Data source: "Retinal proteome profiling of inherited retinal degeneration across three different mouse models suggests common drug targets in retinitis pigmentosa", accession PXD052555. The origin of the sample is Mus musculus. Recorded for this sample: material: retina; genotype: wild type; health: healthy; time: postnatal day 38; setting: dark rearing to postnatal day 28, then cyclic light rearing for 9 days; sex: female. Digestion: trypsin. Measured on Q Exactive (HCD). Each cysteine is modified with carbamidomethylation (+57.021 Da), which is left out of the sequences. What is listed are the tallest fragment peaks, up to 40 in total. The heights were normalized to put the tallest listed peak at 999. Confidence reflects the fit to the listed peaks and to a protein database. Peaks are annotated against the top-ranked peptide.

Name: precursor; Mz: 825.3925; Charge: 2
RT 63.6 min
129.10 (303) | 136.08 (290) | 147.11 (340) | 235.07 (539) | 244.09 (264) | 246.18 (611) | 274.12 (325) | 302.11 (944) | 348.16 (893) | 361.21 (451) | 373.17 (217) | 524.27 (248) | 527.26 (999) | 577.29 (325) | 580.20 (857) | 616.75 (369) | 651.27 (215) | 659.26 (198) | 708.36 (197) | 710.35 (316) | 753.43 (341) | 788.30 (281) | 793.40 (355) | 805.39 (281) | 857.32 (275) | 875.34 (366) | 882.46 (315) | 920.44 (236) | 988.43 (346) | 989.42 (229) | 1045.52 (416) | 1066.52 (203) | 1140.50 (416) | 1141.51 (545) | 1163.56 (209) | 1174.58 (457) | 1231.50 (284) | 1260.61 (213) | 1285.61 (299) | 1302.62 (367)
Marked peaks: 527.26 is y4 | 348.16 is b3 | 235.07 is b2 | 1174.58 is y9 | 1045.52 is y8 | 1302.62 is y10 | 793.40 is prec-CH4SO++ | 753.43 is y6 | 147.11 is y1 | 882.46 is y7 | 129.10 is y1-H2O | 1285.61 is y10-NH3 | 136.08 is imm Y | 373.17 is y3-NH3 | 1260.61 is b10 | 708.36 is y11++
Candidates, best first:
  M(+15.99)SIQEYELIHQDK: 0.99
Mods: oxidation on M1; Calculated monoisotopic mass: 1648.7767 Da; Share of listed intensity explained: 43%; Bonds covered: 9 of 12; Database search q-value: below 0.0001; Protein match: Phosducin (Pdc, Q9QW08)
Probable second peptide in the scan: REDEEESLNEVGYDDIGGCRK, 3+, precursor 824.03. Ions: 577.29 is y5 | 659.26 is b5 | 788.30 is b6 | 805.39 is y7 | 875.34 is b7 | 1140.50 is y10 | 1231.50 is b10